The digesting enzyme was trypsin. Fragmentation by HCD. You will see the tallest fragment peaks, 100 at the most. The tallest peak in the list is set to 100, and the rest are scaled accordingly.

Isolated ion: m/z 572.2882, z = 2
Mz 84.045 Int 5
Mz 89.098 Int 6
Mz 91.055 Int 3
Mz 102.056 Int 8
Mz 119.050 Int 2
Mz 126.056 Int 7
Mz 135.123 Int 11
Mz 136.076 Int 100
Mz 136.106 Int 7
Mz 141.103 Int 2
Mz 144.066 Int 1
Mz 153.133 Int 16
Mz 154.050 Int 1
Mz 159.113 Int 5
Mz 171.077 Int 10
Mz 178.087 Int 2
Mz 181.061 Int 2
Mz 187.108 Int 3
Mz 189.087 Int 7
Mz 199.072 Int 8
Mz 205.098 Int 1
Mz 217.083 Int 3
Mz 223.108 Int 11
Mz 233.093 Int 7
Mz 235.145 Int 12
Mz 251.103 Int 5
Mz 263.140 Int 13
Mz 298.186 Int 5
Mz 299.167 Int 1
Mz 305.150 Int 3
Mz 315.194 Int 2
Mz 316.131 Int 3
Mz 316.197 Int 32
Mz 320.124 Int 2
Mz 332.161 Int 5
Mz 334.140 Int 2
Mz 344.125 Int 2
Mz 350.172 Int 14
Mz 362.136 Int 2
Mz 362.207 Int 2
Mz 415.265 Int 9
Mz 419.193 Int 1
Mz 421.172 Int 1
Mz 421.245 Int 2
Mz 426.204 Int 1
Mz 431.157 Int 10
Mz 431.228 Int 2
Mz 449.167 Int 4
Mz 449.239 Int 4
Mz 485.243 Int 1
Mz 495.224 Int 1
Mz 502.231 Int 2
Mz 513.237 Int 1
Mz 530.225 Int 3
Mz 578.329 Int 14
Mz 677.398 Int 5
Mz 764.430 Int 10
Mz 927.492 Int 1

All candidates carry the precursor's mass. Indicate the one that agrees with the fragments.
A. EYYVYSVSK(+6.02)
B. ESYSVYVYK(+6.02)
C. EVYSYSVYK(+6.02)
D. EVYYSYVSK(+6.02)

(B)

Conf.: almost certain, 99%
Peaks accounted for: 136.076 immonium Y | 316.197 y2 | 153.133 y1 | 578.329 y4 | 350.172 internal-YSV | 263.140 internal-VY | 235.145 internal-VY-CO | 135.123 y1-H2O | 223.108 internal-SY-CO | 764.430 y6 | 415.265 y3 | 199.072 b2-H2O | 102.056 a1 | 233.093 internal-SY-H2O | 136.106 y1-NH3 | 189.087 a2 | 332.161 internal-YSV-H2O | 84.045 immonium E-H2O | 159.113 internal-SV-CO | 677.398 y5 | 298.186 y2-H2O | 251.103 internal-SY | 449.167 b4-H2O | 449.239 internal-SVYV | 187.108 internal-SV | 217.083 b2 | 362.207 internal-VYV | 362.136 b3-H2O | 927.492 y7 | 513.237 internal-YSVY | 426.204 internal-YVY | 299.167 y2-NH3